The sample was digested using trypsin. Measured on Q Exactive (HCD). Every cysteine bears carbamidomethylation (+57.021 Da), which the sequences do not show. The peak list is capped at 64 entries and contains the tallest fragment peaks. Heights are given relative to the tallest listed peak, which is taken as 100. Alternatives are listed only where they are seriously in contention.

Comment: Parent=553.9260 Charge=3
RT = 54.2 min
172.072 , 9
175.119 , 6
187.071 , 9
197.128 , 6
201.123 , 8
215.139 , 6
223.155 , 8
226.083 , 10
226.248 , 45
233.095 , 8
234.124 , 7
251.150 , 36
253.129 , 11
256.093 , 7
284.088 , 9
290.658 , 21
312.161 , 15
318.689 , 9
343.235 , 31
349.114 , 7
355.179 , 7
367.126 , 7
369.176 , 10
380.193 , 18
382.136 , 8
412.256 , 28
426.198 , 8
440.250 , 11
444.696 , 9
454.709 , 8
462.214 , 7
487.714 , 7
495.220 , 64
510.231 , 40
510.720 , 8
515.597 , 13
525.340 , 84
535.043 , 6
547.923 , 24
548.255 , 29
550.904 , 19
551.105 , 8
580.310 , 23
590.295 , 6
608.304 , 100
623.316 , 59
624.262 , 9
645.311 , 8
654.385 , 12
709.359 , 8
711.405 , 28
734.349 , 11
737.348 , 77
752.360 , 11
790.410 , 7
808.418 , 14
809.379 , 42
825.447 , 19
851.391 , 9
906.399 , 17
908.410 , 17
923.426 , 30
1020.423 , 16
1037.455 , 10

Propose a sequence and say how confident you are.
LHEDLENGEIS[+79.9663]PVK
Confidence: 0.99

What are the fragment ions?
172.072 is internal NG | 187.071 is internal GE | 197.128 is internal PV | 223.155 is a2 | 251.150 is b2 | 312.161 is y5++ | 343.235 is y3 | 369.176 is b6++ | 380.193 is b3 | 382.136 is internal HED | 412.256 is y4-H3PO4 | 426.198 is b7++ | 454.709 is b8++ | 462.214 is y8++ | 495.220 is b4 | 510.231 is y4 | 510.720 is b9-NH3++ | 525.340 is y5-H3PO4 | 547.923 is prec-H2O+++ | 548.255 is prec-NH3+++ | 580.310 is a5 | 590.295 is b5-H2O | 608.304 is b5 | 623.316 is y5 | 654.385 is y6-H3PO4 | 711.405 is y7-H3PO4 | 734.349 is y6-H2O | 737.348 is b6 | 752.360 is y6 | 809.379 is y7 | 825.447 is y8-H3PO4 | 851.391 is b7 | 906.399 is y8-NH3 | 908.410 is b8 | 923.426 is y8 | 1020.423 is b9-NH3 | 1037.455 is b9

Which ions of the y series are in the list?
y3, y4, y5, y6, y7 and y8.